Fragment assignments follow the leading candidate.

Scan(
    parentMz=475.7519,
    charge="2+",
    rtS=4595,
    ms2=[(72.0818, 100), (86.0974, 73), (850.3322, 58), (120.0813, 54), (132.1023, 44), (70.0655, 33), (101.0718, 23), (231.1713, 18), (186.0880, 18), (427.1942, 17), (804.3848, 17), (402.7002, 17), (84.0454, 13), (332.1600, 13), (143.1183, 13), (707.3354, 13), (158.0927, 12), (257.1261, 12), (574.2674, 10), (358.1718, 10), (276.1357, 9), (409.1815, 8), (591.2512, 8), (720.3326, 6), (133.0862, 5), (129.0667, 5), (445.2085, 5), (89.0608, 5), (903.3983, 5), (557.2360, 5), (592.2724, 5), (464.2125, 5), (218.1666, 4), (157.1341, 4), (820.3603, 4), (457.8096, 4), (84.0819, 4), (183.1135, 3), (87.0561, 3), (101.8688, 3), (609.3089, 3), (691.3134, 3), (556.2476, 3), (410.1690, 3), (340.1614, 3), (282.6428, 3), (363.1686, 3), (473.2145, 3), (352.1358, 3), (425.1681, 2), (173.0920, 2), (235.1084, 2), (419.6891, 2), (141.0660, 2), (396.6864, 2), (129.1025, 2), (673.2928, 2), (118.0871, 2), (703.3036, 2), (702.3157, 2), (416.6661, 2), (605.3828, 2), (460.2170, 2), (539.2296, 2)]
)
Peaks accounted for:
132.10 → y1
231.17 → y2
186.09 → b2
257.13 → b3
358.17 → b4
445.21 → b5
592.27 → b6
720.33 → b7
340.16 → b4-H2O
427.19 → b5-H2O
574.27 → b6-H2O
702.32 → b7-H2O
703.30 → b7-NH3
87.06 → a1
158.09 → a2
173.09 → internal-AT
235.11 → internal-SF
276.14 → internal-FQ
363.17 → internal-SFQ
464.21 → internal-TSFQ
72.08 → imm V
84.05 → imm Q-NH3
86.10 → imm L/I
101.07 → imm Q
120.08 → imm F
Peptide: NAATSFQVL
Posterior probability: 99%
Modifications: none; Formula: C42H67N11O14; Monoisotopic mass: 949.4869 Da; Matched intensity: 62%; Bond coverage: 7 of 8; Protein match: Sterol regulatory element-binding protein 2 (SREBF2, Q12772); Protein positions: 173-181; Protein's organism: Homo sapiens; Neutral mass: 949.489 Da; Order not fixed by the main ion series: N1-A2

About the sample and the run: This sample is of Homo sapiens origin. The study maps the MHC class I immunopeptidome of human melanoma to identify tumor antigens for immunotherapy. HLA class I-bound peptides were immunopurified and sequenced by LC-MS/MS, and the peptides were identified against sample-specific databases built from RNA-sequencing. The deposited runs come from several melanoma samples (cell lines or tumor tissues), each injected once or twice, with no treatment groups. The sample: extract: MHC class I immunoprecipitated peptides. The peptides were measured without protease digestion. The mass spectrometer was orbitrap.